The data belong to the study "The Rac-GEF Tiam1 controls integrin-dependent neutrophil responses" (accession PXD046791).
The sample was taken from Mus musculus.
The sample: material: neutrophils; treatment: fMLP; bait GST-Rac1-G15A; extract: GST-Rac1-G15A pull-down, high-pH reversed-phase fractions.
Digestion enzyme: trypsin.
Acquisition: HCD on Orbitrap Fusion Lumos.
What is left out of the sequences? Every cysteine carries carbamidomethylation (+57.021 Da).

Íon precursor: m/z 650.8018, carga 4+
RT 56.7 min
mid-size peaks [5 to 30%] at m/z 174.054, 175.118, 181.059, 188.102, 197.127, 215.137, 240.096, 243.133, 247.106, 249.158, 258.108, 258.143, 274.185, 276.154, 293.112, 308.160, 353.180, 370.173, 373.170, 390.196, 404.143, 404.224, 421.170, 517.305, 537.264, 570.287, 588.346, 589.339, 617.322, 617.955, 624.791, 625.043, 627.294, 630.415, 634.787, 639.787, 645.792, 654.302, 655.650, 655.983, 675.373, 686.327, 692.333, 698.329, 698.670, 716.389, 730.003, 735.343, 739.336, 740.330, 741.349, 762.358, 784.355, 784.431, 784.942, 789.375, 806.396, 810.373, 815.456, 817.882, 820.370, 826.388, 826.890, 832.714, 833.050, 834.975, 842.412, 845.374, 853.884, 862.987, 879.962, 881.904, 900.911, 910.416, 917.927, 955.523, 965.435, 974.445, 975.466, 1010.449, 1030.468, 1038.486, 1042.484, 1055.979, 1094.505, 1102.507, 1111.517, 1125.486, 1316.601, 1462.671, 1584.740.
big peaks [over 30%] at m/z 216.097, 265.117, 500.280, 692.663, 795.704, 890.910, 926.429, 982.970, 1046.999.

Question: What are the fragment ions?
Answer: 276.154 (y2), 390.196 (y3), 537.264 (y4), 739.336 (y5), 370.173 (y5++), 810.373 (y6), 1010.449 (y8), 1125.486 (y9), 627.294 (y10++), 762.358 (y12++), 826.388 (y13++), 890.910 (y14++), 926.429 (y15++), 617.955 (y15+++), 982.970 (y16++), 655.650 (y16+++), 1046.999 (y17++), 698.329 (y17+++), 1111.517 (y18++), 741.349 (y18+++), 795.704 (y19+++), 216.097 (b2), 258.143 (y2-H2O), 373.170 (y3-NH3), 817.882 (y13-NH3++), 881.904 (y14-H2O++), 1038.486 (y17-NH3++), 1102.507 (y18-H2O++), 188.102 (a2), 240.096 (internal-EQ-H2O), 258.108 (internal-EQ), 265.117 (internal-YE-CO), 293.112 (internal-YE), 421.170 (internal-QYE), 655.983 (y16+++ M+1), 698.670 (y17+++ M+1), 826.890 (y13++ M+1)

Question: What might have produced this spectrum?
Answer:
* SQYEQLAEQNRKDAEAW(ox)FNEK - very likely

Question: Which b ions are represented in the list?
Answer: b2.

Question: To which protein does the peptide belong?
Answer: Keratin, type I cytoskeletal 10 (KRT10, P13645, Homo sapiens), residues 323 to 343.

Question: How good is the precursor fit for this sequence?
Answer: Error -6.1 ppm vs. calculated m/z 650.8058.

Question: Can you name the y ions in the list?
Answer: y2, y3, y4, y5, y6, y8, y9, y10, y12, y13, y14, y15, y16, y17, y18 and y19.